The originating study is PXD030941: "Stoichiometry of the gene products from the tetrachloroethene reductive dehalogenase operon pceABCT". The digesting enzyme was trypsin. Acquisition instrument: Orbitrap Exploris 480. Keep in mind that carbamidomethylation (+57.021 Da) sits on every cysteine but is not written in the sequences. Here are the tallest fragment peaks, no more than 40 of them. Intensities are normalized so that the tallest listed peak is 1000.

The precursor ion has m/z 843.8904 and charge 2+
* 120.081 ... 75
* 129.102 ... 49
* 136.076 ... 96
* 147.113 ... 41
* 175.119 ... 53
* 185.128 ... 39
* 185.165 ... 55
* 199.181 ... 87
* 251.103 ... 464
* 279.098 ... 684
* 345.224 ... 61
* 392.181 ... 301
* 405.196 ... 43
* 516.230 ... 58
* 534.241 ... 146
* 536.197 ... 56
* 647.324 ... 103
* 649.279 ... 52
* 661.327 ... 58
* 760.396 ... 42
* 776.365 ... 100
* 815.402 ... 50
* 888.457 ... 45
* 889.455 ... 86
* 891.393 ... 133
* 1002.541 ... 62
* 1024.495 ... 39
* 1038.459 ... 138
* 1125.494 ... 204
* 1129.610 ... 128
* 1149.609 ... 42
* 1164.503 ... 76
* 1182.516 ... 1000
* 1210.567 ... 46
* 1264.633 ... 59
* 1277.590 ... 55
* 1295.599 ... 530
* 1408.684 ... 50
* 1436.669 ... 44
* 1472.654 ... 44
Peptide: DYIIGSFDEIEEEK, very high
Formula: C75H111N15O29
Calculated monoisotopic mass: 1685.7672 Da
Intensity explained: 79%
Bonds covered: 11 of 13
Precursor neutral mass: 1685.766 Da
Specificity: one end was not made by the enzyme
Fragment annotation: 1182.516 [y10], 279.098 [b2], 1295.599 [y11], 251.103 [a2], 392.181 [b3], 1125.494 [y9], 534.241 [y4], 1038.459 [y8], 891.393 [y7], 647.324 [y5], 776.365 [y6], 136.076 [imm Y], 1164.503 [y10-H2O], 120.081 [imm F], 516.230 [y4-H2O], 1277.590 [y11-H2O], 1408.684 [y12], 129.102 [y1-H2O], 405.196 [y3], 147.113 [y1]